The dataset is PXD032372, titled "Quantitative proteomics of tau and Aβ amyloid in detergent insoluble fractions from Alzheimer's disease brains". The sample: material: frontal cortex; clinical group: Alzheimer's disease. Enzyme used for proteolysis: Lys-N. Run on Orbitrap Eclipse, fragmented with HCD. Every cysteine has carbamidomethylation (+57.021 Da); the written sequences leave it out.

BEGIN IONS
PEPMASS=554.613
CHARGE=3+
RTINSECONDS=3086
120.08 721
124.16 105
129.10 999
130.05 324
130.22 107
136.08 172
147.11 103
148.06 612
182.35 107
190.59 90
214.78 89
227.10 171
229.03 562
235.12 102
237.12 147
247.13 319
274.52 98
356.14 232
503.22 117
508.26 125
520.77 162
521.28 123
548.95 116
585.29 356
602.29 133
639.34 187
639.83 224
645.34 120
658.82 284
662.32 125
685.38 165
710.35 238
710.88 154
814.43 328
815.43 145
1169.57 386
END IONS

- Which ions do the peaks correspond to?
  [(148.06, "y1"), (247.13, "y2"), (129.10, "b2^2"), (685.38, "b6"), (814.43, "b7"), (520.77, "b9^2"), (1169.57, "b10"), (585.29, "b10^2"), (658.82, "b11^2"), (130.05, "y1-H2O"), (548.95, "p-NH3^3"), (227.10, "internal EP"), (356.14, "internal EPE"), (602.29, "internal PEEFV"), (120.08, "imm(F)")]

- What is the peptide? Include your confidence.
  - KKVEEAEPEEFVVE | high

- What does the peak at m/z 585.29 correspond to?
  That's b10^2 at m/z 585.29, in other words the first 10 residues (KKVEEAEPEE), charge 2+.

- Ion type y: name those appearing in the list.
  y1 and y2.